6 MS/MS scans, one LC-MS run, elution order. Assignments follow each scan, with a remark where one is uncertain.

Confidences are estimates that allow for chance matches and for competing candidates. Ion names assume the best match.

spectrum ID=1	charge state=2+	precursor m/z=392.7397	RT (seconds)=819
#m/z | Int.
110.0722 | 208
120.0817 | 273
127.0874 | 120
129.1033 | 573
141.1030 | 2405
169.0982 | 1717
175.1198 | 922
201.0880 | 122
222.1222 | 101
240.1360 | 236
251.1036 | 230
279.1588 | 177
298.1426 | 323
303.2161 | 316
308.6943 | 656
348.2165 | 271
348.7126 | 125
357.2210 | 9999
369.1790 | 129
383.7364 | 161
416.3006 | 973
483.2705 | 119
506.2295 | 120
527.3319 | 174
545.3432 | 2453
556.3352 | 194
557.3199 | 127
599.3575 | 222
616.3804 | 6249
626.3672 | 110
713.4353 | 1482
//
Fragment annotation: 175.1198 [y1]; 416.3006 [y3]; 545.3432 [y4]; 616.3804 [y5]; 308.6943 [y5++]; 713.4353 [y6]; 357.2210 [y6++]; 169.0982 [b2]; 240.1360 [b3]; 369.1790 [b4]; 527.3319 [y4-H2O]; 599.3575 [y5-NH3]; 348.2165 [y6-H2O++]; 222.1222 [b3-H2O]; 141.1030 [a2]; 383.7364 [p-H2O++]; 201.0880 [int(AE)]; 298.1426 [int(PAE)]
Rank 1: APAEKLR
Confidence in the match: good, 90%

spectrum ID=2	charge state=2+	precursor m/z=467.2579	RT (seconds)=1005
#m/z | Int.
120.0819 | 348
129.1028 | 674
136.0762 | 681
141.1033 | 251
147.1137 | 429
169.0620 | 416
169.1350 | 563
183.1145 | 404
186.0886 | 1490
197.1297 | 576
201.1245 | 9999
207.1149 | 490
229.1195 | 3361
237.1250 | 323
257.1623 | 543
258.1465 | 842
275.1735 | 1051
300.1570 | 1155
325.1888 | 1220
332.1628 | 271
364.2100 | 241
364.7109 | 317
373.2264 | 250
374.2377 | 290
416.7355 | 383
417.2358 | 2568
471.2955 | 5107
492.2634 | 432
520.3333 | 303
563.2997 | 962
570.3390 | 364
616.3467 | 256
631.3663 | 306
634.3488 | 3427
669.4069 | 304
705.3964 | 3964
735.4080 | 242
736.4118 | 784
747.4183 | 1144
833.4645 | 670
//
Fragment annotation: 147.1137 [y1]; 275.1735 [y2]; 374.2377 [y3]; 471.2955 [y4]; 705.3964 [y6]; 229.1195 [b2]; 300.1570 [b3]; 129.1028 [y1-H2O]; 257.1623 [y2-H2O]; 258.1465 [y2-NH3]; 201.1245 [a2]; 169.1350 [int(PV-CO)]; 197.1297 [int(PV)]; 325.1888 [int(PVQ)]; 332.1628 [int(AYP)]; 136.0762 [imm(Y)]
Rank 1: DLAYPVQK
Confidence in the match: good, 95%

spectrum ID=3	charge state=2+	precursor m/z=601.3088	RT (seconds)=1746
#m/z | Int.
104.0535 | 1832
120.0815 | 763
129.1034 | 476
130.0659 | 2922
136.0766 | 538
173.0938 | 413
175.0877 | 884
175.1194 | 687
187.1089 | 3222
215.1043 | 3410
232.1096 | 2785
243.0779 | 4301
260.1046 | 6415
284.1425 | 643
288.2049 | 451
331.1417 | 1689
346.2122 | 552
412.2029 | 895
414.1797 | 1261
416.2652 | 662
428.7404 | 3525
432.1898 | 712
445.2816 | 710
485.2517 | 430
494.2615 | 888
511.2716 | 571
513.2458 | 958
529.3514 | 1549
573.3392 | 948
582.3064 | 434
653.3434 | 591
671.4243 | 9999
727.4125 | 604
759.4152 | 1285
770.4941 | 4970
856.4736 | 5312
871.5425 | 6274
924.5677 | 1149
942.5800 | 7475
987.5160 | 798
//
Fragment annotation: no ion series assigned
Rank 1: none found

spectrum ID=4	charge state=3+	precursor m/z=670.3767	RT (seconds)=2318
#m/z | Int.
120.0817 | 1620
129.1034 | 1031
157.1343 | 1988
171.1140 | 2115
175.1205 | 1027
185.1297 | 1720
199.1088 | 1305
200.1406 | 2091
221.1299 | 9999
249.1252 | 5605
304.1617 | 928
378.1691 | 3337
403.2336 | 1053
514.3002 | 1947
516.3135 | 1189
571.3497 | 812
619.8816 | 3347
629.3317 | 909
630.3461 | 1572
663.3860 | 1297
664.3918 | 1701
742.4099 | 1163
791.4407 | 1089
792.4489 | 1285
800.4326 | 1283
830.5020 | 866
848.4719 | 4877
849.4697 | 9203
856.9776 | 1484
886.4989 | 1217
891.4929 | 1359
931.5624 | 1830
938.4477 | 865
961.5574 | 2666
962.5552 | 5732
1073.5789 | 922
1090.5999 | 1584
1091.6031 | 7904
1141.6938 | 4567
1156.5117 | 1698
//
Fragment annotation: no ion series assigned
Rank 1: unidentified

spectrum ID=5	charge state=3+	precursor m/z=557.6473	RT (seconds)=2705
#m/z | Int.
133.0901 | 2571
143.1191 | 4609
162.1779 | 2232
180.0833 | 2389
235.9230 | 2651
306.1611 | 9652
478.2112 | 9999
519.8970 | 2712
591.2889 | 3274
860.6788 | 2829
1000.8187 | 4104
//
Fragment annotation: 306.1611 [y2]; 478.2112 [y4]; 591.2889 [y5]; 143.1191 [a2]
Rank 1: AVLTPVTLGEVLGDMR
Confidence in the match: tentative, 60%
Lower-ranked matches: something else (tentative, 40%)

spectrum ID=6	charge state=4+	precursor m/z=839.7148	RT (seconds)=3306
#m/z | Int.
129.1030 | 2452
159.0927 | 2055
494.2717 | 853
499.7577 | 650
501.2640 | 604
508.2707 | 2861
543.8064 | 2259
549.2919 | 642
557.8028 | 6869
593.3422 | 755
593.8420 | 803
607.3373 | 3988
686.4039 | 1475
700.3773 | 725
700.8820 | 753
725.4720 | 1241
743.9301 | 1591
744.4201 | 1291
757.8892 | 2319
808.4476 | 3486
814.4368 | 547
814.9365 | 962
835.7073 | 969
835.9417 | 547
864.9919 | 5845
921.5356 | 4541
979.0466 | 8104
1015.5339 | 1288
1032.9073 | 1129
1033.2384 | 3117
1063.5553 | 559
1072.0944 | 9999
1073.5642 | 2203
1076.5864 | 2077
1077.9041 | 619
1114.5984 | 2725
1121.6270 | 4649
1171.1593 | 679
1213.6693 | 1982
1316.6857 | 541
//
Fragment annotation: 757.8892 [y15++]; 814.4368 [y16++]; 814.9365 [y32++++]; 1213.6693 [y23-H2O++]
Rank 1: VLMVGAGNIGVIVTYQLLQAGM(ox)DVAAIVEAAPR
Confidence in the match: speculative, 25%
Lower-ranked matches: something else (fair, 75%)

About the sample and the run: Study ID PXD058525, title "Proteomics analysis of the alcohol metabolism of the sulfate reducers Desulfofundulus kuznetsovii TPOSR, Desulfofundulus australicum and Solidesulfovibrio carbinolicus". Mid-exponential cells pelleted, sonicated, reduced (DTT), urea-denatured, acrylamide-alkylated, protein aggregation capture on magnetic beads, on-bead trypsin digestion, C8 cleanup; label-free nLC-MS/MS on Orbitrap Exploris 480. Sample details: material: cells; genotype: wild type; treatment: electron donor: ethanol; dose: 20 mM; medium: sulfate basal medium with cobalt and vitamin B12; time: mid-exponential phase. Protease: trypsin. Data were collected with HCD fragmentation on Orbitrap Exploris 480.